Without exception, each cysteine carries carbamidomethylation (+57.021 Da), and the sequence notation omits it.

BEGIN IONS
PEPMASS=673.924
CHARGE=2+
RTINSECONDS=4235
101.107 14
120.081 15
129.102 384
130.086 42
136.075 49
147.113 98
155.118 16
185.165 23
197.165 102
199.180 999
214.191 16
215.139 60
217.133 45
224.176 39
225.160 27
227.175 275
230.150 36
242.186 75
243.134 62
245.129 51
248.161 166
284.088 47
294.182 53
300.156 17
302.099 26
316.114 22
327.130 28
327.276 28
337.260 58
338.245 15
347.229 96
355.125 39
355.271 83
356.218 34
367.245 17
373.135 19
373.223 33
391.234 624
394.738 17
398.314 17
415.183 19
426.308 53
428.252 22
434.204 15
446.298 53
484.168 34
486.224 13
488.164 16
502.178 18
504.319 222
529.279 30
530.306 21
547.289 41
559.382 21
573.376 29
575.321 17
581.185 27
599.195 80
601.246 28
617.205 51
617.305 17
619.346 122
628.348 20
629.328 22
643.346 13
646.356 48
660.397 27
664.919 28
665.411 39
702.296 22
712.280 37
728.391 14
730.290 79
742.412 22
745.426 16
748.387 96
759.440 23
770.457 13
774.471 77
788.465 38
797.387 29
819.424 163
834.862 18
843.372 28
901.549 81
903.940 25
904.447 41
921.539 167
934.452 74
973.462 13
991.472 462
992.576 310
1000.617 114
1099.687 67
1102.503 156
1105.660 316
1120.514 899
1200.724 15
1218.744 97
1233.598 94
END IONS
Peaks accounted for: 147.113 y1, 248.161 y2, 347.229 y3, 446.298 y4, 559.382 y5, 774.471 y7, 921.539 y8, 992.576 y9, 1105.660 y10, 1218.744 y11, 242.186 b2, 355.271 b3, 426.308 b4, 573.376 b5, 788.465 b7, 394.738 b7++, 901.549 b8, 1000.617 b9, 1099.687 b10, 1200.724 b11, 129.102 y1-H2O, 130.086 y1-NH3, 230.150 y2-H2O, 224.176 b2-H2O, 225.160 b2-NH3, 337.260 b3-H2O, 338.245 b3-NH3, 770.457 b7-H2O, 101.107 a1, 214.191 a2, 327.276 a3, 398.314 a4, 664.919 prec-H2O++, 665.411 prec-NH3++, 428.252 internal NTLV, 434.204 internal AFNT, 120.081 imm F
Suggested sequence: KLIAFNTLVVTK (prob. 99%)
Modifications: none | Molecular formula: C64H111N15O16 | Theoretical neutral mass: 1345.8333 Da | Intensity explained: 32% | Backbone bonds with an ion: 10 of 11 | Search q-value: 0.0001 | Observed mass: 1345.833 Da
Probable co-eluting peptide: IIEGDAEDLPFK (2+, m/z 673.85): 227.175 b2, 294.182 y2, 356.218 b3, 391.234 y3, 504.319 y4, 619.346 y5, 748.387 y6, 819.424 y7, 843.372 b8, 934.452 y8, 991.472 y9, 1120.514 y10, 1233.598 y11

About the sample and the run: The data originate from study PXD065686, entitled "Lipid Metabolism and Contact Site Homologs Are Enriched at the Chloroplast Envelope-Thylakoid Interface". The specimen is from Lathyrus oleraceus. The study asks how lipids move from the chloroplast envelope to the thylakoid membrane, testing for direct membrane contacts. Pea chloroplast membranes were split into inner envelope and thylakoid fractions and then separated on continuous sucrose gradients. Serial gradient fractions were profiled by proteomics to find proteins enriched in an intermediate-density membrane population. Conditions of this sample: material: chloroplast membrane fraction; extract: sucrose gradient membrane fraction, in-gel tryptic digest. The sample was digested using trypsin. The instrument used was Orbitrap Eclipse.